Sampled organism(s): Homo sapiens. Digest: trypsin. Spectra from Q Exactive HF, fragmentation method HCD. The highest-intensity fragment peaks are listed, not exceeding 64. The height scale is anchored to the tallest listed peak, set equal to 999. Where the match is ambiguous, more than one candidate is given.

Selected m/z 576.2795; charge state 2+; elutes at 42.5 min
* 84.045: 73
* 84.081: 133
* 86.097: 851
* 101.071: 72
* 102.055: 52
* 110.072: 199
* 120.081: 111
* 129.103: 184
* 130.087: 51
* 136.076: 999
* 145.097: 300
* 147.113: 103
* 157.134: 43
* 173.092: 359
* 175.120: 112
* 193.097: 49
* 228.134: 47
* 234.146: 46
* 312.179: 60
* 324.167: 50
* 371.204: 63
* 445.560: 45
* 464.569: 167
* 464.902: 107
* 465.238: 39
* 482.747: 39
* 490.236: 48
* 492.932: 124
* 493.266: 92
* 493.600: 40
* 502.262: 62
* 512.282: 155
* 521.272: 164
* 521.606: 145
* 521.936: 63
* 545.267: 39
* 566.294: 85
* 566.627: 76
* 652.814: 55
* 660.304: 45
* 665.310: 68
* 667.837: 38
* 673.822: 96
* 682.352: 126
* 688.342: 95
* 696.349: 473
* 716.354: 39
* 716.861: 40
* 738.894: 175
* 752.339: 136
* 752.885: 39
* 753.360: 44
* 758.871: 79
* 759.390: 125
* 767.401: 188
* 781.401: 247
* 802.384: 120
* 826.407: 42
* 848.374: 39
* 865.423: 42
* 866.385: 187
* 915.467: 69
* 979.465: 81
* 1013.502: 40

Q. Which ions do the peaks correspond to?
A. 147.11 [y_1], 234.15 [y_2], 371.20 [y_3], 665.31 [y_5], 752.34 [y_6], 866.39 [y_7], 979.47 [y_8], 490.24 [y_8++], 173.09 [b_2], 129.10 [y_1-H2O], 130.09 [y_1-NH3], 688.34 [y_6-CH4SO], 802.38 [y_7-CH4SO], 848.37 [y_7-H2O], 915.47 [y_8-CH4SO], 145.10 [a_2], 84.08 [K-NH3 immonium], 86.10 [L/I immonium], 110.07 [H immonium], 120.08 [F immonium]

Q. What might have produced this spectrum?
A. TALNSFM[+15.9949]HSK
Confidence: 0.99

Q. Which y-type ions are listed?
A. y1, y2, y3, y5, y6, y7 and y8.

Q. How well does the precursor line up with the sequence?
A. Taking 576.2793 as the calculated m/z, the error equals +0.3 ppm.

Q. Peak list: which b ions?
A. b2.